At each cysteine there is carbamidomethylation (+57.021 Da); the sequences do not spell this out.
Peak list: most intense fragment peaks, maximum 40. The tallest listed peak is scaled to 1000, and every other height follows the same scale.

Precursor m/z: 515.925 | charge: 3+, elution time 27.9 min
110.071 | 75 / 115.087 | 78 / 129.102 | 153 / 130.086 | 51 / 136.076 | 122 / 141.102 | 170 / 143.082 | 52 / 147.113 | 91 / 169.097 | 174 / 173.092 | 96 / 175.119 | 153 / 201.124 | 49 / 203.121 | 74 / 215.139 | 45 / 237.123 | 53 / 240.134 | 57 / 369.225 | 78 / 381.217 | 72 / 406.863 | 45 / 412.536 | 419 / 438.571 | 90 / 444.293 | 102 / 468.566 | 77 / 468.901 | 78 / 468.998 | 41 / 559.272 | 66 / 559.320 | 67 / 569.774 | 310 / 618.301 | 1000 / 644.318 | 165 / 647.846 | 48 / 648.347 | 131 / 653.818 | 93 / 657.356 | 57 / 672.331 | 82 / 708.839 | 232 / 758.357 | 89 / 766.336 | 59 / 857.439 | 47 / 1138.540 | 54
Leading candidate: AAPAPPGCHQN(+0.98)GVIR [98%]
PTMs: deamidation on N11 | Formula: C65H104N22O20S | Theoretical neutral mass: 1544.7518 Da | Explained intensity: 51% | Bonds covered: 7 of 14 | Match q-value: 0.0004 | Source protein: Unconventional myosin-Ie (Myo1e, E9Q634) | Location: 953-967 | Organism: Mus musculus | Observed mass: 1544.753 Da
Annotated peaks:
618.30	y11++
569.77	y10++
169.10	AP internal
141.10	AP-CO internal
175.12	y1
444.29	y4
653.82	y12++
115.09	a2
468.90	y13+++ M+1
468.57	y13+++
110.07	immonium H
559.32	y5
240.13	b3
1138.54	y10
143.08	b2

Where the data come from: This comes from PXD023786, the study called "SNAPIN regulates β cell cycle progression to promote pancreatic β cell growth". Taxon: Mus musculus. Sample details: strain: Min6; material: pancreatic beta cell line cells; treatment: anti-Flag pull-down; extract: Flag immunoprecipitation eluate. Protease for the digest: trypsin. Note that the data were acquired on Orbitrap Fusion Lumos with HCD fragmentation.